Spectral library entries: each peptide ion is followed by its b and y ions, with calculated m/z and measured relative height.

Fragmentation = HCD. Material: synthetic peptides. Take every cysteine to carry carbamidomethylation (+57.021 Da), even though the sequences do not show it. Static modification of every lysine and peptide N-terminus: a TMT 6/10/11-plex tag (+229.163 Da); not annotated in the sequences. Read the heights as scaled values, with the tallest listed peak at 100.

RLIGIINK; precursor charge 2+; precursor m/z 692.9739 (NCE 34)
376.276 | 100 y(1);
386.271 | 75 b(1);
490.319 | 55 y(2);
499.355 | 16 b(2);
603.403 | 52 y(3);
669.461 | 18 b(4);
773.508 | 49 y(5);
782.545 | 15 b(5);
886.592 | 33 y(6);
999.676 | 37 y(7);
1009.672 | 23 b(7)

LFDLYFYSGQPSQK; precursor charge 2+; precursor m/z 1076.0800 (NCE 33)
343.254 | 32 b(1);
376.276 | 26 y(1);
490.323 | 16 b(2);
504.334 | 11 y(2);
591.366 | 4 y(3);
605.350 | 90 b(3);
688.419 | 100 y(4);
718.434 | 32 b(4);
816.478 | 4 y(5);
873.499 | 17 y(6);
881.497 | 37 b(5);
960.531 | 24 y(7);
1028.565 | 24 b(6);
1123.594 | 18 y(8);
1191.629 | 11 b(7);
1270.663 | 15 y(9);
1278.661 | 5 b(8);
1335.682 | 3 b(9);
1433.726 | 7 y(10);
1463.741 | 11 b(10);
1546.810 | 8 y(11);
1661.837 | 2 y(12);
1808.906 | 1 y(13)

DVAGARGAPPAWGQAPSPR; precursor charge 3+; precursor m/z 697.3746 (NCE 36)
175.119 | 25 y(1);
228.632 | 1 y(4)²⁺;
272.172 | 18 y(2);
345.197 | 48 b(1);
359.204 | 4 y(3);
400.235 | 40 b(6)²⁺;
428.746 | 17 b(7)²⁺;
444.266 | 16 b(2);
456.257 | 33 y(4);
464.264 | 38 b(8)²⁺;
485.249 | 1 y(9)²⁺;
512.790 | 18 b(9)²⁺;
515.303 | 16 b(3);
527.294 | 16 y(5);
533.775 | 15 y(10)²⁺;
561.317 | 12 b(10)²⁺;
572.324 | 17 b(4);
582.301 | 93 y(11)²⁺;
596.835 | 60 b(11)²⁺;
643.361 | 22 b(5);
655.352 | 9 y(6);
689.875 | 26 b(12)²⁺;
712.374 | 48 y(7);
718.386 | 34 b(13)²⁺;
724.381 | 4 y(14)²⁺;
759.900 | 2 y(15)²⁺;
782.415 | 96 b(14)²⁺;
788.411 | 11 y(16)²⁺;
799.462 | 2 b(6);
817.934 | 73 b(15)²⁺;
823.929 | 25 y(17)²⁺;
866.460 | 7 b(16)²⁺;
873.463 | 100 y(18)²⁺;
898.453 | 38 y(8);
909.976 | 21 b(17)²⁺;
927.521 | 14 b(8);
958.502 | 13 b(18)²⁺;
969.490 | 36 y(9);
1066.543 | 67 y(10);
1163.596 | 85 y(11);
1192.664 | 10 b(11);
1234.633 | 12 y(12);
1291.654 | 40 y(13);
1378.743 | 3 b(12);
1435.764 | 6 b(13);
1634.860 | 2 b(15)

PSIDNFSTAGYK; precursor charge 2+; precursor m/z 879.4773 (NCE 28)
376.276 | 42 y(1);
414.255 | 20 b(2);
527.339 | 22 b(3);
539.339 | 11 y(2);
596.361 | 35 y(3);
642.366 | 100 b(4);
667.398 | 17 y(4);
756.409 | 15 b(5);
768.445 | 16 y(5);
855.477 | 30 y(6);
903.477 | 18 b(6);
990.509 | 8 b(7);
1002.546 | 10 y(7);
1091.557 | 7 b(8);
1116.589 | 41 y(8);
1162.594 | 10 b(9);
1219.616 | 5 b(10);
1231.616 | 15 y(9);
1344.700 | 4 y(10);
1382.679 | 6 b(11);
1431.732 | 3 y(11)

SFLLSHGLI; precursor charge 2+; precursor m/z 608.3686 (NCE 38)
132.102 | 3 y(1);
245.186 | 2 y(2);
317.202 | 4 b(1);
439.266 | 8 y(4);
457.768 | 39 b(6)²⁺;
464.271 | 15 b(2);
486.279 | 100 b(7)²⁺;
526.298 | 2 y(5);
542.821 | 10 b(8)²⁺;
577.355 | 38 b(3);
690.439 | 51 b(4);
777.471 | 84 b(5);
914.530 | 1 b(6);
971.551 | 2 b(7)